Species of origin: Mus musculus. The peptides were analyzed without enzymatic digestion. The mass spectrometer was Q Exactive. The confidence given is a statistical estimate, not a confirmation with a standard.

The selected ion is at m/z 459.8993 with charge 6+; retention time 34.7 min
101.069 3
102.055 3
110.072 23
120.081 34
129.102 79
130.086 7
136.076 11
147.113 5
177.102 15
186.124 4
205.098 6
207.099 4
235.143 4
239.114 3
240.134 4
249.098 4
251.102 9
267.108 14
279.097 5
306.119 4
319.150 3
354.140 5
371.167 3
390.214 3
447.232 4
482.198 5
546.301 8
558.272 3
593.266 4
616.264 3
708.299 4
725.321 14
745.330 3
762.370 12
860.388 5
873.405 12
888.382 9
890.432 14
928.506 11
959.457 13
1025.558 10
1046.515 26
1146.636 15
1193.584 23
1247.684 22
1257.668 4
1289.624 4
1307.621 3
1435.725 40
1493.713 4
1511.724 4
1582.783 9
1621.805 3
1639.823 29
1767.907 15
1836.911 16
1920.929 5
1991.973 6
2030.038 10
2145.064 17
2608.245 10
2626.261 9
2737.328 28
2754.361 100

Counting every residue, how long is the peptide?
Length: 24 residues.

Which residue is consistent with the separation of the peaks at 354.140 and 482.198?
Here the gap is 128.058, a match for glutamine (Q) with its residue mass of 128.059.

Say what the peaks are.
y1 147.113, y4 546.301, y6 762.370, y7 890.432, y9 1046.515, y10 1193.584, y13 1435.725, y14 1582.783, y15 1639.823, y16 1767.907, y18 2030.038, y19 2145.064, b2 267.108, b3 354.140, b4 482.198, b6 725.321, b7 888.382, b9^2+ 558.272, b23 2608.245, y1-H2O 129.102, y1-NH3 130.086, y7-NH3 873.405, y15-H2O 1621.805, b2-H2O 249.098, b5-NH3 593.266, b6-NH3 708.299, a2 239.114, a7 860.388, p 2754.361, int(GF-CO) 177.102, int(KG) 186.124, int(GF) 205.098, int(DY-CO) 251.102, int(DY) 279.097, int(KGFG) 390.214, immonium E 102.055, immonium H 110.072, immonium F 120.081, immonium Y 136.076

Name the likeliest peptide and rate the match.
HESQKDYVKGFGGKFGVQTDRQDK
Certainty: very high